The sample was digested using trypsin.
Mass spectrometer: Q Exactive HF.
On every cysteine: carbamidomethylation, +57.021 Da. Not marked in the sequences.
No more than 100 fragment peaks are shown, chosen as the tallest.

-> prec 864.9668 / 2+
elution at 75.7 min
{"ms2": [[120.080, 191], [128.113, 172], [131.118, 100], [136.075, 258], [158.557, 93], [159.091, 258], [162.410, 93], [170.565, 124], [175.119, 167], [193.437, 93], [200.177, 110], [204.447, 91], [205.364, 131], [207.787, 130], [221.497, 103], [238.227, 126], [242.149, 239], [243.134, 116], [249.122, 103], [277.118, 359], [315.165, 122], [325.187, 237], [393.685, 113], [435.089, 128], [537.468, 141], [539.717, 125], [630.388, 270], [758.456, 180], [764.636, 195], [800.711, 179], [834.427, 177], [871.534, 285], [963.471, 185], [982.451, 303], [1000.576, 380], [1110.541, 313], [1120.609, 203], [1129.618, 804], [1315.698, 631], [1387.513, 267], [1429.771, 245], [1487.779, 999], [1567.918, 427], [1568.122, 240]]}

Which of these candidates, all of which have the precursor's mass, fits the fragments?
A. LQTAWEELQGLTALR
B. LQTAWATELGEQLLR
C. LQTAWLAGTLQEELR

A.

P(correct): 0.99
Interpreted peaks: 159.09 -> W immonium; 175.12 -> y1; 242.15 -> b2; 243.13 -> internal EL; 325.19 -> b3-H2O; 630.39 -> y6; 758.46 -> y7; 871.53 -> y8; 1000.58 -> y9; 1129.62 -> y10; 1315.70 -> y11; 1487.78 -> y13